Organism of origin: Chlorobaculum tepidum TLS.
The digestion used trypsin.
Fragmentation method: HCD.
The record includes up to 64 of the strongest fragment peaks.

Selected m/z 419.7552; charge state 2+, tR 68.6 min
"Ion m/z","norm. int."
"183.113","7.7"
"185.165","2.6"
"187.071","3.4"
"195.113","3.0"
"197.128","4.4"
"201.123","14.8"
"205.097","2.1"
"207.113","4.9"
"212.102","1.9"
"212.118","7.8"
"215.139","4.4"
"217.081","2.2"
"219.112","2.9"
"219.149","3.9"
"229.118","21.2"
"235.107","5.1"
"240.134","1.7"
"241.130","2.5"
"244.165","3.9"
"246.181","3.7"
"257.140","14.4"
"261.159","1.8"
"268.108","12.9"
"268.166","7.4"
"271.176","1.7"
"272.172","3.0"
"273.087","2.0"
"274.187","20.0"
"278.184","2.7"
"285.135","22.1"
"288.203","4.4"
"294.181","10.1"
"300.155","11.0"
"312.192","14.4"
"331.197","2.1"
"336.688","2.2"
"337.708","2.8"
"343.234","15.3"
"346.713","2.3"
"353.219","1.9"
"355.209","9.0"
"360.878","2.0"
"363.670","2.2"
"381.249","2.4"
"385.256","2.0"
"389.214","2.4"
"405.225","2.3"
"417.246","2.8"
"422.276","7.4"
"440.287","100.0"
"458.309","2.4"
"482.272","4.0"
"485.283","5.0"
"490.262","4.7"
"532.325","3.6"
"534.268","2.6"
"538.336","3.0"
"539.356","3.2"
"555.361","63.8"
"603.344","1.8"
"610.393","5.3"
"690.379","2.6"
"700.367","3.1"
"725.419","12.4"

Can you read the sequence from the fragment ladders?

Given a precursor m/z of 419.7552 and a charge of 2+, the neutral mass equals 837.496 Da.

y ladder (C-terminus first), start = water + proton (19.018):
y2 246.181: +227.163 = a gap (could be K + V, in either order)
y3 343.234: +97.053 = P
y4 440.287: +97.053 = P
y5 539.356: +99.069 = V
y6 610.393: +71.037 = A
y7 725.419: +115.026 = D
The gap from the last y ion to the whole peptide (MH+) is 113.08, which corresponds to L/I

b ladder as read from the N-terminus, with a proton (1.007) as the base:
b2 229.118: +228.111 = a gap (could be D + L/I, or E + V, or M + P, in either order)
b3 300.155: +71.037 = A

Reading, N- to C-terminus: LDAVPP<227.163> (unresolved stretches are given as masses). Read L as L or I.

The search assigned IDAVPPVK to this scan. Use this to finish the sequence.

227.163 Da is VK, whose residues add up to 227.163.
Peptide mass: 837.496 Da (calculated).

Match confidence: 99%
Peak identities:
- 246.181: y2
- 343.234: y3
- 440.287: y4
- 539.356: y5
- 610.393: y6
- 725.419: y7
- 229.118: b2
- 300.155: b3
- 422.276: y4-H2O
- 201.123: a2
- 268.166: internal-AVP
- 294.181: internal-VPP